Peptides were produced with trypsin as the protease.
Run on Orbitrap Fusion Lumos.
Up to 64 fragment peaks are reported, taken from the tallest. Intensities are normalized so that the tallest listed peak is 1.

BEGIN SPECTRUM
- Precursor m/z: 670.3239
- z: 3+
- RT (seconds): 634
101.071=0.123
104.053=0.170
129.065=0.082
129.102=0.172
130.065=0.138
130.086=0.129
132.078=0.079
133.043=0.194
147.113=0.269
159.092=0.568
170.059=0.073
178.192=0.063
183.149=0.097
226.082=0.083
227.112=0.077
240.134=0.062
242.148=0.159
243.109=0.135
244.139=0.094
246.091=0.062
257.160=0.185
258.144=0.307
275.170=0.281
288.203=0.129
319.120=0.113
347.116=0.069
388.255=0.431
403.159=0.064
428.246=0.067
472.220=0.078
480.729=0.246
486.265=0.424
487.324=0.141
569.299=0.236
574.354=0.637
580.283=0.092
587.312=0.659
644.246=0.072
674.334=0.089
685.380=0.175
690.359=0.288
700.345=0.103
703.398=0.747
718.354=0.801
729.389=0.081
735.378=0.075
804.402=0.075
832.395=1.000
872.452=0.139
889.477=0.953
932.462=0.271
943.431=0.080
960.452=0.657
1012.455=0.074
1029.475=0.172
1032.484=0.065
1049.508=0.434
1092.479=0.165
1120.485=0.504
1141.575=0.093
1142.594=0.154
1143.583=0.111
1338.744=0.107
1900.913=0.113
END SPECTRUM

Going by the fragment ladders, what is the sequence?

Charge 3+ and m/z 670.3239 put the neutral mass of the precursor at 2007.950 Da.

y series | from C-terminus | start H2O + H+ (19.018):
y1 147.113: +128.095 = K
y2 275.170: +128.057 = Q
y3 388.255: +113.085 = L/I
y4 487.324: +99.069 = V
y5 574.354: +87.030 = S
y6 703.398: +129.044 = E
y7 889.477: +186.079 = W
y8 1049.508: +160.031 = C(+57.02)
What remains between the final y ion and the whole peptide (MH+)? 959.45 = a gap that this step does not resolve

The b ions, taken from the N-terminus, build up from a proton (1.007):
b2 244.139: +243.132 = a gap, perhaps D + K, or R + S
b4 486.265: +242.126 = a gap, perhaps E + L/I, or K + N
b5 587.312: +101.047 = T
b6 718.354: +131.042 = M
b7 832.395: +114.041 = N
b8 960.452: +128.057 = Q
b9 1120.485: +160.033 = C(+57.02)

These steps get as far as <gap 243.132><gap 242.126>TMNQC[+57.0215]WESVLQK, leaving the gaps open. L = Leu or Ile.

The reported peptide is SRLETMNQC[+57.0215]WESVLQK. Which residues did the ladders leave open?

243.132 = SR (calculated 243.133)
242.126 = LE (calculated 242.127)
Whole peptide: calculated 2007.951 Da, measured 2007.950.

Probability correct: 99%
Assignments:
immonium Q 101.071
immonium M 104.053
y1-H2O 129.102
y1-NH3 130.086
immonium C(cam) 133.043
y1 147.113
immonium W 159.092
b2-NH3 227.112
int(LQ) 242.148
int(NQ) 243.109
b2 244.139
int(MN) 246.091
y2-H2O 257.160
y2-NH3 258.144
y2 275.170
int(C[+57.0215]W-CO) 319.120
int(C[+57.0215]W) 347.116
y3 388.255
int(WES) 403.159
int(SVLQ) 428.246
b8-NH3^2+ 472.220
b8^2+ 480.729
b4 486.265
y4 487.324
b5-H2O 569.299
y5 574.354
y9-H2O^2+ 580.283
b5 587.312
y6-H2O 685.380
a6 690.359
b6-H2O 700.345
y6 703.398
b6 718.354
a7 804.402
b7 832.395
y7-NH3 872.452
y7 889.477
a8 932.462
b8-NH3 943.431
b8 960.452
y8-NH3 1032.484
y8 1049.508
b9 1120.485